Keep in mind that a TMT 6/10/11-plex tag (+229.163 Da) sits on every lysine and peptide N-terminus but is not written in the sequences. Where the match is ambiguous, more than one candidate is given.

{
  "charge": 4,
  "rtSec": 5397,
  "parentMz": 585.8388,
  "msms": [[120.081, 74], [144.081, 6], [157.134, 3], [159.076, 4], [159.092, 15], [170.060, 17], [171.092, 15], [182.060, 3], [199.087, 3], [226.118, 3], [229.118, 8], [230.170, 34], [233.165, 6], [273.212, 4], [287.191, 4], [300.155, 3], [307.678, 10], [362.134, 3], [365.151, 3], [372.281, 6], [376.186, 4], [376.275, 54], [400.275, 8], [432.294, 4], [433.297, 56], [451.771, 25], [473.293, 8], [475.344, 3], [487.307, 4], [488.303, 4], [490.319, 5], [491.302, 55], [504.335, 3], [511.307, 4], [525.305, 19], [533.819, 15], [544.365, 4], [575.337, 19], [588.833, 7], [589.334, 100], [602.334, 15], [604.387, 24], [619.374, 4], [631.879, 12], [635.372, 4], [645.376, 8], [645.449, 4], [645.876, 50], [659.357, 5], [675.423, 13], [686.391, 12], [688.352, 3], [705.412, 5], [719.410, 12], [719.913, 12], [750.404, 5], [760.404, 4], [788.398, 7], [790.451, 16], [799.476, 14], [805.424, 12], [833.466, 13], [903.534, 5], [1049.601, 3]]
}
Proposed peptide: EKGEFQLFLDALDK
Reliability: secure
Theoretical neutral mass: 2339.3345 Da
Bonds covered: 10 of 13
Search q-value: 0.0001
Neutral mass: 2339.326 Da
Order not fixed by the main ion series: E1-E4
Peak labels:
b6²⁺	589.334
imm(F)	120.081
y2	491.302
y1	376.275
b7²⁺	645.876
intact tag	230.170
b4²⁺	451.771
y3	604.387
b5²⁺	525.305
y5	790.451
b10²⁺	833.466
y4	675.423
y10²⁺	719.913
b8²⁺	719.410
int(LD)	229.118
y2-H2O	473.293
y6	903.534
int(FLD)	376.186
int(LDA)	300.155
b5	1049.601

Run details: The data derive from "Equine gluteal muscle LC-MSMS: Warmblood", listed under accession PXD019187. Source organism: Equus caballus. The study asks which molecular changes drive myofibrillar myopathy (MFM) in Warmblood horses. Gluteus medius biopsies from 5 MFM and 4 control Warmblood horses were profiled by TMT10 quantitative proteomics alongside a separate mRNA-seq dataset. Recorded for this sample: strain: Warmblood; material: gluteus medius muscle; mixed groups: myofibrillar myopathy and control horses in one TMT10 set; extract: RIPA buffer protein extract, tryptic peptides. Protease: trypsin. For these measurements the instrument was Q Exactive HF.